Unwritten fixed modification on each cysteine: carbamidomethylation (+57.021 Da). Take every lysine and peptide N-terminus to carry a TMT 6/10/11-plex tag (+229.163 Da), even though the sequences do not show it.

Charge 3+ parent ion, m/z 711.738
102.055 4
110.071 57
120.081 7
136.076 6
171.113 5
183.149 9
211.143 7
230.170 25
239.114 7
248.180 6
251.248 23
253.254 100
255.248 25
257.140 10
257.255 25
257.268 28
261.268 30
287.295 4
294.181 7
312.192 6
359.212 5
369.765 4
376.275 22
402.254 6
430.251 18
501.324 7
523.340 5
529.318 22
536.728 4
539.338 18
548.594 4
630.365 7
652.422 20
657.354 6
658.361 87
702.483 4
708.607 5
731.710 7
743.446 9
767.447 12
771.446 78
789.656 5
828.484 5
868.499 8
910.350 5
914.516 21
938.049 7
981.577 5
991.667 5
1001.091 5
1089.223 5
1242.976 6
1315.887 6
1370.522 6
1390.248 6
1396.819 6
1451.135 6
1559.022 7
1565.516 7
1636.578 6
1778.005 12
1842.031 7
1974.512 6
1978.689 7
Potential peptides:
1. EAVELPLTHFDLYK (firm, 99%)
PTMs: only the fixed ones; Explained intensity: 54%; Bond coverage: 12 of 13; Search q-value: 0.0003; Protein: 26S proteasome regulatory subunit 6B (MGAL_10B004106, A0A8B6BZU0); Location: 178-191; Taxon: Mytilus galloprovincialis; Precursor neutral mass: 2132.192 Da
Explained peaks: y1 = 376.275 | y2 = 539.338 | y3 = 652.422 | y4 = 767.447 | y5 = 914.516 | b1 = 359.212 | b2 = 430.251 | b3 = 529.318 | b4 = 658.361 | b5 = 771.446 | b6 = 868.499 | b7 = 981.577 | a2 = 402.254 | a3 = 501.324 | a4 = 630.365 | a5 = 743.446 | int. AV = 171.113 | int. LP-CO = 183.149 | int. LP = 211.143 | int. TH = 239.114 | int. PLT-H2O = 294.181 | int. PLT = 312.192 | E immonium = 102.055 | H immonium = 110.071 | F immonium = 120.081 | Y immonium = 136.076 | tag ion = 230.170

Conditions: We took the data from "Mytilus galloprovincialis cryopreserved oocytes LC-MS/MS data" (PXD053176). Sample species: Mytilus galloprovincialis. Conditions of this sample: material: oocytes; multiplexed conditions: seawater control, DMSO 1.5 M, ethylene glycol 1.5 M, each cryoprotectant with flash freezing or monitored slow freezing; fraction: 4. Enzymatic digestion was performed using trypsin. Acquisition was done on LTQ Orbitrap Elite.